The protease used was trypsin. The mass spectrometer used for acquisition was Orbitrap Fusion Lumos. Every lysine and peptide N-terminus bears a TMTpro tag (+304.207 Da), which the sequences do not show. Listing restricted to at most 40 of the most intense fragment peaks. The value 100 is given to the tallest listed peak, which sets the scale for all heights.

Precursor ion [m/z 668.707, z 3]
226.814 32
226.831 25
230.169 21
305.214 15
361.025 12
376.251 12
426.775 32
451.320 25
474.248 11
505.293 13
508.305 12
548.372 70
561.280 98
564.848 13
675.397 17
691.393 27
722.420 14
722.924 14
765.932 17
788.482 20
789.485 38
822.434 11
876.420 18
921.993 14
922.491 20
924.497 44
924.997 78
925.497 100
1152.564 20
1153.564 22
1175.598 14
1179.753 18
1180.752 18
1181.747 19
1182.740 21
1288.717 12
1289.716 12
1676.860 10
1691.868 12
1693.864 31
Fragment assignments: 474.25 y4 | 561.28 y5 | 876.42 y8 | 1152.56 y10 | 426.78 b2²⁺ | 508.31 b3²⁺ | 564.85 b4²⁺ | 722.42 b7²⁺ | 765.93 b8²⁺ | 305.21 intact tag | 722.92 b7²⁺ M+1 | 1153.56 y10 M+1
First choice: KDYISIDSPMAR
Assignment confidence: fairly high
Modified residues: only the fixed ones
Formula: C76[13C]14H148N18[15N]4O26S
Calculated mass: 2003.1007 Da
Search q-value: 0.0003
Order taken from the database: K1-D2, S5-D7, P9-R12